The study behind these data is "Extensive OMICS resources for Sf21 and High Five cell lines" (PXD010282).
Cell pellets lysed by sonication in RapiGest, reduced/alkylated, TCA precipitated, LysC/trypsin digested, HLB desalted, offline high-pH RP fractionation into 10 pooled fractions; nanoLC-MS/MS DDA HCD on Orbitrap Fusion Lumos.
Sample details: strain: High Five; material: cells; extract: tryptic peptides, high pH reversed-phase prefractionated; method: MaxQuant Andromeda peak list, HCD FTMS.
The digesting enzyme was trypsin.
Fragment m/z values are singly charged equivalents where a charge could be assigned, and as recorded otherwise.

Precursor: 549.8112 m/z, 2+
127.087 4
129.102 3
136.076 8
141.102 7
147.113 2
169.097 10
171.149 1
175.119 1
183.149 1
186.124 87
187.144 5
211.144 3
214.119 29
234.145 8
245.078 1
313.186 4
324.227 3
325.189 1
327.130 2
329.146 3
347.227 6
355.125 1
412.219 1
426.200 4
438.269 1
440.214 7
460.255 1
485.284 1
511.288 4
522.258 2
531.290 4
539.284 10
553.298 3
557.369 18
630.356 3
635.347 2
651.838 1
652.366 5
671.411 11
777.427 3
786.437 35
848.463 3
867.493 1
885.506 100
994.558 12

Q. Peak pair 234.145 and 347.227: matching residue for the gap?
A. The two peaks differ by 113.082; this matches leucine or isoleucine (L/I), residue mass 113.084.

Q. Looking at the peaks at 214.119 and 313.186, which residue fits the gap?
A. Measured gap 99.067 versus residue mass 99.068: a match to valine (V).

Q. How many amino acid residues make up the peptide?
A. It contains 10 residues.

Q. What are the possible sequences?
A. NVVDNPLISK [very strong]

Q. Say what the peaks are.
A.
y8+: 885.506
a2+: 186.124
y7+: 786.437
b2+: 214.119
y5+: 557.369
y6+: 671.411
y2+: 234.145
DNPL internal: 440.214
y3+: 347.227
VDNP internal: 426.200
b3+: 313.186
PLI internal: 324.227
PL internal: 211.144
VDN internal: 329.146
y1-H2O+: 129.102
b8-NH3+: 848.463
DNP internal: 327.130
y1+: 147.113
NPL internal: 325.189
y8-H2O+: 867.493
PL-CO internal: 183.149
NPLI internal: 438.269

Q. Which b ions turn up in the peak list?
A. b2 and b3.

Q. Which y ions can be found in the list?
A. y1, y2, y3, y5, y6, y7 and y8.

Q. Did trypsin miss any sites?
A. Zero missed sites.